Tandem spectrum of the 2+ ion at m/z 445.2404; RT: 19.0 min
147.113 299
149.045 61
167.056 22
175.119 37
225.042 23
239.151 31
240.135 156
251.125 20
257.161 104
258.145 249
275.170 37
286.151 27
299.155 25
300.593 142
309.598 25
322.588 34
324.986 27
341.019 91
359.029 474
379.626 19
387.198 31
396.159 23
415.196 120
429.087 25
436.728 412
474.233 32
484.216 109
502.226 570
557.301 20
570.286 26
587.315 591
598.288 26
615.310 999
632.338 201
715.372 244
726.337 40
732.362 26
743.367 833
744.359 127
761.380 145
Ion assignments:
y1 147.113
y2 275.170
b2 286.151
b3 415.196
b4 502.226
b5 615.310
b6 743.367
y2-18 257.161
y2-17 258.145
b4-18 484.216
b5-17 598.288
b5-18(2+) 299.155
b6-17 726.337
a3 387.198
a4 474.233
a5 587.315
a6 715.372
precursor-17(2+) 436.728
Ranking: {"REESLQK": 0.98}
Monoisotopic mass: 888.4665 Da
Intensity explained: 73%
Bonds covered: 5 of 6
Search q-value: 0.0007
Order not shown by the fragments: R1-E2

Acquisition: Organism of origin: Arabidopsis thaliana. Proteins were proteolysed with trypsin.